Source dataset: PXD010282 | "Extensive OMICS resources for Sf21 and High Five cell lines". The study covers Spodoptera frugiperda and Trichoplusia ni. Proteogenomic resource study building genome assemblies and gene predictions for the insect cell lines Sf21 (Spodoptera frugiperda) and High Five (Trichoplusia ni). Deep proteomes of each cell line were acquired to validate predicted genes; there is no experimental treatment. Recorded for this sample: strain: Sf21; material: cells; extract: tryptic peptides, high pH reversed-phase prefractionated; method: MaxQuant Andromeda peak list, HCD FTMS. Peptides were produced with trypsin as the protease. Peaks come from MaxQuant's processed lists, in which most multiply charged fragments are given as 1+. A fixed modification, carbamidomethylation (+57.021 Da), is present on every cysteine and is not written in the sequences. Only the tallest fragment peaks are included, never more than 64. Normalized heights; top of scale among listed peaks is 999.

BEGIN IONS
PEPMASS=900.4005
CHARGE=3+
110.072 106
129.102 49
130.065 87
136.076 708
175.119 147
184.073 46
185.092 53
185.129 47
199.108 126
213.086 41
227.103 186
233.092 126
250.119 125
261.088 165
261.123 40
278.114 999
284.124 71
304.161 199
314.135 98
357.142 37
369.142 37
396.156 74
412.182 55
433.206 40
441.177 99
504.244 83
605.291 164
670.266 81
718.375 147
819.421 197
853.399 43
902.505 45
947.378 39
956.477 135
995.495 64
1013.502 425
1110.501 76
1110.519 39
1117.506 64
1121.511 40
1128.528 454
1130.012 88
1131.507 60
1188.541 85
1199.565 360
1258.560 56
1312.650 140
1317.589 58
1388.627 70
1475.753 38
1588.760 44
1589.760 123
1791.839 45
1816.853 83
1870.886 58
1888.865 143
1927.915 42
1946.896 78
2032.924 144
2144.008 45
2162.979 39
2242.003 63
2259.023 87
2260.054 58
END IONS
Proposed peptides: {"YNYPESGPSDGGYLADGHTLTAEER": "99%"}
Mods: none
Calculated monoisotopic mass: 2698.1783 Da
Mass error: +0.5 ppm
Explained intensity: 77%
Backbone bonds with an ion: 17 of 24
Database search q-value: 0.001
From protein: Polyadenylate-binding protein-interacting protein 1 isoform X4 (LOC118281644, A0A9R0DKN0)
Protein positions: 338-362
Taxon: Spodoptera frugiperda
Residues whose order the peaks leave open: Y1-N2, P4-E5, S6-G7, P8-D10, G11-Y13
What each peak is: y1 at 175.119 | y2 at 304.161 | y3 at 433.206 | y4 at 504.244 | y5 at 605.291 | y6 at 718.375 | y7 at 819.421 | y8 at 956.477 | y9 at 1013.502 | y10 at 1128.528 | y11 at 1199.565 | y12 at 1312.650 | y15 at 1589.760 | y18 at 1888.865 | y20 at 2032.924 | y22 at 2259.023 | y22++ at 1130.012 | b2 at 278.114 | b3 at 441.177 | y9-H2O at 995.495 | y10-H2O at 1110.519 | y22-NH3 at 2242.003 | b2-NH3 at 261.088 | a2 at 250.119 | internal-PS at 185.092 | internal-LA at 185.129 | internal-PE-CO at 199.108 | internal-PE at 227.103 | internal-YP at 261.123 | internal-PES at 314.135 | internal-GPSD at 357.142 | imm. H at 110.072 | imm. Y at 136.076